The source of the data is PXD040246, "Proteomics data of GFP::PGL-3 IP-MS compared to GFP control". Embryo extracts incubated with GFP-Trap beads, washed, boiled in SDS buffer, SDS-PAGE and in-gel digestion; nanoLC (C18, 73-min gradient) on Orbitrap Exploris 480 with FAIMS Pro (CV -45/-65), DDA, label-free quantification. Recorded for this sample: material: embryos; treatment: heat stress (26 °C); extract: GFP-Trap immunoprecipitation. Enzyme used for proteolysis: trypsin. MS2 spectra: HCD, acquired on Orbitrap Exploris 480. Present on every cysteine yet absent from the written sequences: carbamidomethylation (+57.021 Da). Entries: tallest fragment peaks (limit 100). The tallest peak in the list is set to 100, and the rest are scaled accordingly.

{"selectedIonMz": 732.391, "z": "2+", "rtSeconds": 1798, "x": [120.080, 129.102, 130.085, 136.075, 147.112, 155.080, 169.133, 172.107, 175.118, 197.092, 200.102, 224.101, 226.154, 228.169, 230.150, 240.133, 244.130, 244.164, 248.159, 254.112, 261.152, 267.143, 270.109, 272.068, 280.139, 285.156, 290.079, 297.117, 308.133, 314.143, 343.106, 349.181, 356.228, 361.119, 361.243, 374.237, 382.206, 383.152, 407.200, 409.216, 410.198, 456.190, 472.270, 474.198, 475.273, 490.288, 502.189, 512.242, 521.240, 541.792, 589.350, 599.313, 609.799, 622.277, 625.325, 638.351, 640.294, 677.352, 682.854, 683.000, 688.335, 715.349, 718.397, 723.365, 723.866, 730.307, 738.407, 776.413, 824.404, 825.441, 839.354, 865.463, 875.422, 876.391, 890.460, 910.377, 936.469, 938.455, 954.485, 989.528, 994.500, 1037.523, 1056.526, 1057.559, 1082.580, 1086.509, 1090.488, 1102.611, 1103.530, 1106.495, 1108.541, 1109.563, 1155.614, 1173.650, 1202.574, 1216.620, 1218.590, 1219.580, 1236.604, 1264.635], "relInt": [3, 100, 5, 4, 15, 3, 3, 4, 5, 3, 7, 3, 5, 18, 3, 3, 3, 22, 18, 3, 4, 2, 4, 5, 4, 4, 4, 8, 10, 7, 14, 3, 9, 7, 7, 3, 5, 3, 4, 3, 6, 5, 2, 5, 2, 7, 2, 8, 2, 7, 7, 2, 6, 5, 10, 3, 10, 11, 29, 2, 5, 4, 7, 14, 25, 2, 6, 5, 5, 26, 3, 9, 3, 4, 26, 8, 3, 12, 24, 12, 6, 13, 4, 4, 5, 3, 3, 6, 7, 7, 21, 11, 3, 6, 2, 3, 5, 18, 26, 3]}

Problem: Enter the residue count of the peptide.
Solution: The peptide is 12 residues long.

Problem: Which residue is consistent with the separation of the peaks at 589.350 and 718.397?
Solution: The peaks are 129.047 apart, matching glutamate (E) with residue mass 129.043.

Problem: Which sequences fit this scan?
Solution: {"VKQNEFEVEITK": 0.99}

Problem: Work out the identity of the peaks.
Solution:
129.102 → y1-H2O
682.854 → y11++
1236.604 → y10
723.866 → precursor-NH3++
1108.541 → y9
228.169 → b2
1219.580 → y10-NH3
248.159 → y2
147.112 → y1
865.463 → y7
356.228 → b3
361.243 → y3
718.397 → y6
490.288 → y4
1103.530 → b9
589.350 → y5
994.500 → y8
609.799 → y10-H2O++
130.085 → y1-NH3
1218.590 → y10-H2O
1216.620 → b10
875.422 → b7
1086.509 → b9-NH3
230.150 → y2-H2O
120.080 → imm F
472.270 → y4-H2O
599.313 → b5

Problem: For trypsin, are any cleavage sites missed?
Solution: Total missed: 1 (after K2).

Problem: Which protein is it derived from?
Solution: Ectopic P granules protein 2 (epg-2, Q95XR4), residues 236 to 247.

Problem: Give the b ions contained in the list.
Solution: b2, b3, b5, b7, b9 and b10.